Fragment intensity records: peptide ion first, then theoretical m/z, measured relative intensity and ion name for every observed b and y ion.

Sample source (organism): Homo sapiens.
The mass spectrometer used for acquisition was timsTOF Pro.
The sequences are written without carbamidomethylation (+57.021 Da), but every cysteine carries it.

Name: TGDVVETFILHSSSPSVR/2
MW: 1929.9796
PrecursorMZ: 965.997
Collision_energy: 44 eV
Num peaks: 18
274.10 74 b3
361.22 66 y3
373.17 61 b4
458.27 100 y4
472.24 54 b5
545.30 40 y5
601.28 77 b6
632.34 46 y6
702.33 15 b7
719.37 86 y7
849.40 84 b8
856.43 61 y8
962.48 61 b9
969.51 70 y9
1082.60 31 y10
1229.66 30 y11
1330.71 51 y12
1459.75 60 y13

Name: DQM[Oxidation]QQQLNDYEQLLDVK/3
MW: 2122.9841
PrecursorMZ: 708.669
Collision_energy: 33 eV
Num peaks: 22
244.09 61 b2
246.18 66 y2
361.21 52 y3
391.13 32 b3
474.29 58 y4
504.27 41 y8^2
519.19 44 b4
561.79 66 y9^2
587.38 76 y5
647.25 100 b5
715.43 73 y6
739.38 56 y12^2
775.30 85 b6
844.48 61 y7
888.39 35 b7
1002.43 44 b8
1007.54 86 y8
1117.46 63 b9
1122.57 35 y9
1236.61 11 y10
1349.69 32 y11
1409.56 34 b11

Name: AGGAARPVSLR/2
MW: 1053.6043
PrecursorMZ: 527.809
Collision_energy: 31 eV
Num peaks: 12
257.12 54 b4
288.20 10 y2
328.16 67 b5
375.24 56 y3
474.30 55 y4
484.26 40 b6
571.36 100 y5
581.32 21 b7
680.38 48 b8
767.42 56 b9
869.53 54 y8
880.50 20 b10

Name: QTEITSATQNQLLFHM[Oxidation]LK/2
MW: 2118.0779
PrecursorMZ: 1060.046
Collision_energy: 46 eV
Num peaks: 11
359.16 86 b3
472.24 81 b4
544.29 61 y4
573.29 70 b5
660.32 36 b6
691.36 100 y5
731.36 81 b7
804.44 44 y6
917.53 53 y7
1388.74 51 y11
1459.77 51 y12

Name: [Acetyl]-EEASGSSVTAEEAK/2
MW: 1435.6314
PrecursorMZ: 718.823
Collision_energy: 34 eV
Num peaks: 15
218.15 24 y2
301.10 45 b2
347.19 71 y3
372.14 47 b3
459.17 26 b4
476.24 64 y4
516.19 34 b5
547.27 29 y5
648.32 76 y6
747.39 21 y7
834.42 100 y8
921.45 23 y9
978.47 35 y10
1065.51 23 y11
1136.54 21 y12

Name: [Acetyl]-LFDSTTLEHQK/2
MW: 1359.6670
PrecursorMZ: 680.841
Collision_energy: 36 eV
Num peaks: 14
275.17 52 y2
303.17 86 b2
412.23 49 y3
418.20 73 b3
505.23 100 b4
541.27 90 y4
606.28 20 b5
654.36 58 y5
755.40 80 y6
856.45 50 y7
943.48 36 y8
1058.51 56 y9
1086.51 26 b9
1205.58 20 y10

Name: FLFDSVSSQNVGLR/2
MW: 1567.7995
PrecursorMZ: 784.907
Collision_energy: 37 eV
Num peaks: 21
261.16 30 b2
288.20 14 y2
345.22 22 y3
408.23 12 b3
444.29 9 y4
523.26 38 b4
558.34 25 y5
610.29 28 b5
686.39 40 y6
709.36 23 b6
773.43 31 y7
796.39 20 b7
860.46 100 y8
883.42 10 b8
959.53 28 y9
1046.56 37 y10
1125.52 4 b10
1161.59 24 y11
1224.59 3 b11
1308.65 10 y12
1394.70 4 b13

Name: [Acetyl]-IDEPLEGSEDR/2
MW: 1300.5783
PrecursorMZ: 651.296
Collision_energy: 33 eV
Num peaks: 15
271.13 31 b2
290.15 24 y2
400.17 41 b3
419.19 46 y3
497.22 36 b4
506.22 6 y4
563.24 70 y5
610.31 30 b5
692.28 73 y6
739.35 28 b6
796.37 19 b7
805.37 34 y7
902.42 100 y8
1031.46 14 y9
1146.49 19 y10

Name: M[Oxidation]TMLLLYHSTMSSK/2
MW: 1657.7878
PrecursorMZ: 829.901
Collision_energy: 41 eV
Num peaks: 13
249.09 17 b2
321.18 100 y3
380.13 13 b3
452.22 43 y4
493.21 56 b4
553.27 19 y5
606.30 14 b5
719.38 40 b6
777.36 54 y7
940.42 33 y8
1053.50 23 y9
1166.59 25 y10
1279.67 19 y11

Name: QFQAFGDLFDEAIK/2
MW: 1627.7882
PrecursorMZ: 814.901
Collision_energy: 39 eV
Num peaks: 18
260.20 46 y2
276.13 60 b2
331.23 37 y3
404.19 79 b3
460.28 59 y4
475.23 100 b4
575.30 42 y5
622.30 23 b5
679.32 31 b6
722.37 63 y6
794.35 49 b7
835.46 45 y7
907.43 28 b8
950.48 35 y8
1007.50 93 y9
1154.57 20 y10
1225.61 16 y11
1353.67 29 y12

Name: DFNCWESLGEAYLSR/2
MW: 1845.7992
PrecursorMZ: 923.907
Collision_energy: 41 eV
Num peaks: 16
375.24 54 y3
377.15 64 b3
537.18 34 b4
538.30 48 y4
609.34 98 y5
723.26 83 b5
738.38 52 y6
795.40 100 y7
852.30 42 b6
908.48 64 y8
939.33 26 b7
995.52 62 y9
1052.41 51 b8
1109.44 42 b9
1124.56 64 y10
1470.67 63 y12

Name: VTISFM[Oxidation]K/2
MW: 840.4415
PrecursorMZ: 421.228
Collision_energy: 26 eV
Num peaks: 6
294.15 31 y2
441.22 22 y3
528.25 100 y4
641.33 51 y5
695.34 26 b6
742.38 43 y6

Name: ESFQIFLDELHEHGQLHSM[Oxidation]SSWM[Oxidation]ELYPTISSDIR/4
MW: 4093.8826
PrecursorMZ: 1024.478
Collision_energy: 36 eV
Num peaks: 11
288.20 100 y2
444.74 65 y8^2
492.21 25 b4
526.27 81 y9^2
577.29 70 y5
752.36 23 b6
791.43 23 y7
888.48 81 y8
1051.54 25 y9
1164.63 29 y10
1604.21 35 b26^2